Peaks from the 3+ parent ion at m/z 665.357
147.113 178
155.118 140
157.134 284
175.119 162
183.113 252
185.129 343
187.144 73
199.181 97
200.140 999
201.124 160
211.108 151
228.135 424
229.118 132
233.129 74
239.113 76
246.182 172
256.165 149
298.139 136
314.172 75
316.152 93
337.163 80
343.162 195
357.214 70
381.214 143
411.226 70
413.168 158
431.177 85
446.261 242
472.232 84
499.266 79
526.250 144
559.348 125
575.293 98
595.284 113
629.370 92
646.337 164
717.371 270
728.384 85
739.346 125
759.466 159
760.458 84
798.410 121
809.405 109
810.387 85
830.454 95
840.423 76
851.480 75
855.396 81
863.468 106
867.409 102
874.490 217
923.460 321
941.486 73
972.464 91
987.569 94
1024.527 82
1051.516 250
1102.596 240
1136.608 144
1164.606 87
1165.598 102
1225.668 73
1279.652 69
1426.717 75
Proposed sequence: IAALQAFADQLIAAGHYAK with a sodium ion in place of a proton (+21.982 Da); the site is not settled 0.90
From protein: Spectrin alpha chain, non-erythrocytic 1 (SPTAN1, Q13813)
Residues: 1501-1519
Interpreted peaks: y1 at 147.11, a2 at 157.13, b2 at 185.13, y2-H2O at 200.14, y2-NH3 at 201.12, b3 at 256.17, AAGH internal at 337.16, y3 at 381.21, y5 at 575.29, y6 at 646.34, y7 at 717.37, b16-H2O²⁺ at 798.41, y8 at 830.45, b9 at 923.46, b10 at 1051.52, a11 at 1136.61, b11 at 1164.61, y12 at 1279.65, y13 at 1426.72

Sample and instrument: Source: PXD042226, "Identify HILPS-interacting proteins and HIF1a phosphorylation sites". Species sampled: Homo sapiens. Enzyme used for proteolysis: trypsin. MS instrument: Q Exactive | fragmentation: HCD.